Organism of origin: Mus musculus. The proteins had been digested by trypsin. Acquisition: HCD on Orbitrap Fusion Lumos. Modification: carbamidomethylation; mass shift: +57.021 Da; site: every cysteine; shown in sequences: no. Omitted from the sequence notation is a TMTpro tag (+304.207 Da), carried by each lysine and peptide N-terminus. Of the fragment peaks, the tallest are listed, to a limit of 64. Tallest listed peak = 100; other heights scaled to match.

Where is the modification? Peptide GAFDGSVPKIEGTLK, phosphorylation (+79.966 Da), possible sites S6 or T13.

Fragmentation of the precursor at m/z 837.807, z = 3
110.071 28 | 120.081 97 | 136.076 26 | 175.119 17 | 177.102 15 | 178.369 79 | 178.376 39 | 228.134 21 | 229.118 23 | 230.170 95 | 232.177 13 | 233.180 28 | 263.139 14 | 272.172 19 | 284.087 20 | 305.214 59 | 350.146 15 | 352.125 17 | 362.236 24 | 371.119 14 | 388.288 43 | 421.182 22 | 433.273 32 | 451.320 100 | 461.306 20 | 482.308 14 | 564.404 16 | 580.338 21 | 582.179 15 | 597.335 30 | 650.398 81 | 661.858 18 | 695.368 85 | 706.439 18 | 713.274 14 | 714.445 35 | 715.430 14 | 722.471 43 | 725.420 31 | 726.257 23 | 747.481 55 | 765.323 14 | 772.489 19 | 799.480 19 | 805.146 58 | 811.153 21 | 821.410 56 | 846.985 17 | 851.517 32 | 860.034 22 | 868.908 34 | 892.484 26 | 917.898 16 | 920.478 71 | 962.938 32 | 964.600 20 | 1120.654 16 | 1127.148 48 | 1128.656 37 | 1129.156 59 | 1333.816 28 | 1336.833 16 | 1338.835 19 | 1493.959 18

When tested against y4 at 722.471, y8^2 at 747.481 and y5 at 851.517, the placement at S6 holds and the placement at T13 does not. The modified site is S6, giving GAFDGS(ph)VPKIEGTLK.

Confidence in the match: secure
Peak labels: 120.081 [imm F], 305.214 [cleaved tag], 362.236 [b1], 433.273 [b2], 451.320 [y1], 564.404 [y2], 580.338 [b3], 695.368 [b4], 722.471 [y4], 725.420 [b9-98^2], 747.481 [y8^2], 772.489 [int. PKIE], 805.146 [precursor-98^3], 821.410 [b6-98], 851.517 [y5], 860.034 [y11-98^2], 920.478 [b7-98], 964.600 [y6], 1493.959 [y8]